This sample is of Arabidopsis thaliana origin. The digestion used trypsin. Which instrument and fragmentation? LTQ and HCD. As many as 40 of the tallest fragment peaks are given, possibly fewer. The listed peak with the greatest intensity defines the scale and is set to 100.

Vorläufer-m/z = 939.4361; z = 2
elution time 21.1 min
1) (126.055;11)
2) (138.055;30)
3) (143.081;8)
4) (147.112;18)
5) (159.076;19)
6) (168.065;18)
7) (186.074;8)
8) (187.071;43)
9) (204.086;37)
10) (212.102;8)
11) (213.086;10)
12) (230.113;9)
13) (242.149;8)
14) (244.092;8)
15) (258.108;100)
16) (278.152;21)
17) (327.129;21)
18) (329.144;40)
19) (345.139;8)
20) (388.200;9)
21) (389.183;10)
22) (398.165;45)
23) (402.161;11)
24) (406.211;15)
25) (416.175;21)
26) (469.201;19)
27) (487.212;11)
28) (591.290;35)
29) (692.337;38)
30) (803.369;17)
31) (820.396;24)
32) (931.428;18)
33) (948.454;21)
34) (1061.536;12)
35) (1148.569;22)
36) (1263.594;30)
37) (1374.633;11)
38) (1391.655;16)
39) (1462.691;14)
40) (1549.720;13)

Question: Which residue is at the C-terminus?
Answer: Lysine [K].

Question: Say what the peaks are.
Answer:
147.112  y(1)
278.152  y(2)
406.211  y(3)
591.290  y(5)
692.337  y(6)
820.396  y(7)
948.454  y(8)
1061.536  y(9)
1148.569  y(10)
1263.594  y(11)
1391.655  y(12)
1462.691  y(13)
1549.720  y(14)
187.071  b(2)
258.108  b(3)
329.144  b(4)
416.175  b(5)
487.212  b(6)
388.200  y(3)-H2O
389.183  y(3)-NH3
803.369  y(7)-NH3
931.428  y(8)-NH3
1374.633  y(12)-NH3
398.165  b(5)-H2O
469.201  b(6)-H2O
159.076  a(2)
230.113  a(3)
143.081  int AA
242.149  int LQ
244.092  int QD
402.161  int SAQD

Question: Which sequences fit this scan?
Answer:
#1 DAAASAQDSLQQTGQQMK (0.99)

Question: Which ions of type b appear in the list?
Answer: b2, b3, b4, b5 and b6.

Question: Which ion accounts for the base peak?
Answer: m/z 258.108 is labelled b(3), which refers to the first 3 residues (DAA), charge 1+.